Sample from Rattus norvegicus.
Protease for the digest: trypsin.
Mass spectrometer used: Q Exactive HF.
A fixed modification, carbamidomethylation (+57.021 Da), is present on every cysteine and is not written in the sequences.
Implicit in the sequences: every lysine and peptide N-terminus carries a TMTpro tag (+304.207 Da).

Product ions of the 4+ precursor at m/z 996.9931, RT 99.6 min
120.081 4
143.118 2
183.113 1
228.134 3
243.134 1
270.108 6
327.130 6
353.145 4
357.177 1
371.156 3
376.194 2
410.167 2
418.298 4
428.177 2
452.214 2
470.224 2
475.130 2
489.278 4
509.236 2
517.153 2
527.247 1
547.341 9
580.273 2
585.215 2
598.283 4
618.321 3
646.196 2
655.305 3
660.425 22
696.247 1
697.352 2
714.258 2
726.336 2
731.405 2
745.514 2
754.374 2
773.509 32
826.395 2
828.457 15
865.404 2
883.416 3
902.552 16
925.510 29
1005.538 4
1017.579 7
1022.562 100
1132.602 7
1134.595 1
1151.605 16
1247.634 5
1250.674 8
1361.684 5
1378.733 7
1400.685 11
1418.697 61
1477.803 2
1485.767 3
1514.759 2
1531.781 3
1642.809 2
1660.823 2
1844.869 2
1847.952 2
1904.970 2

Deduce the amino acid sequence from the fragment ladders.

The precursor has m/z 996.9931 and charge 4+, which gives a neutral mass of 3983.943 Da.

y-ion ladder, read starting at the C-terminus, from H2O plus a proton (19.018):
y? 376.194: +357.176 = residues not identified by this step
y? 489.278: +113.084 = L/I
y? 618.321: +129.043 = E
y? 731.405: +113.084 = L/I
y? 828.457: +97.052 = P
y? 925.510: +97.053 = P
y? 1022.562: +97.052 = P
y? 1151.605: +129.043 = E
y? 1250.674: +99.069 = V
y? 1378.733: +128.059 = Q
y? 1477.803: +99.070 = V
y? 1847.952: +370.149 = residues not identified by this step
y? 1904.970: +57.018 = G
Subtract the last y ion from the whole peptide (MH+): 2079.98 = residues not identified by this step

From a start of one proton (1.007), the b ions read from the N-terminal end:
b1 418.298: +417.291 = L/I with the terminal +304.21
b2 547.341: +129.043 = E
b3 660.425: +113.084 = L/I
b4 773.509: +113.084 = L/I
b5 902.552: +129.043 = E
b6 1017.579: +115.027 = D
b7 1132.602: +115.023 = D
b8 1247.634: +115.032 = D
b9 1361.684: +114.050 = N
b10 1418.697: +57.013 = G
b11 1531.781: +113.084 = L/I
b12 1660.823: +129.042 = E

Joining the ladders at b 1660.823 and y 1904.970: 420.16 = residues not identified by this step

So far the sequence reads LELLEDDDNGLE{420.16}G{370.149}VQVEPPPLEL{357.176}, with masses in place of the unread parts. L stands for leucine or isoleucine, which have the same mass.

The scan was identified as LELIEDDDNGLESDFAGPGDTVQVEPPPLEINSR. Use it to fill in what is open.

SDFA accounts for the 420.16 gap (calc. 420.164).
PGDT accounts for the 370.149 gap (calc. 370.149).
NSR accounts for the 357.176 gap (calc. 357.176).
The whole peptide comes to 3983.945 Da, against 3983.943 measured.

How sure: 99%
Peak annotations:
- 120.08: immonium F
- 228.13: internal-VQ
- 243.13: internal-EL
- 270.11: internal-PGD
- 327.13: internal-GPGD
- 357.18: internal-QVE
- 371.16: internal-PGDT
- 376.19: y3
- 418.30: b1
- 470.22: internal-PGDTV
- 475.13: internal-EDDD
- 489.28: y4
- 547.34: b2
- 598.28: internal-PGDTVQ
- 618.32: y5
- 660.43: b3
- 731.41: y6
- 745.51: a4
- 773.51: b4
- 828.46: y7
- 902.55: b5
- 925.51: y8
- 1005.54: y9-NH3
- 1017.58: b6
- 1022.56: y9
- 1132.60: b7
- 1151.61: y10
- 1247.63: b8
- 1250.67: y11
- 1361.68: b9
- 1378.73: y12
- 1400.69: b10-H2O
- 1418.70: b10
- 1477.80: y13
- 1514.76: b11-NH3
- 1531.78: b11
- 1642.81: b12-H2O
- 1660.82: b12
- 1844.87: b14-H2O
- 1847.95: y17
- 1904.97: y18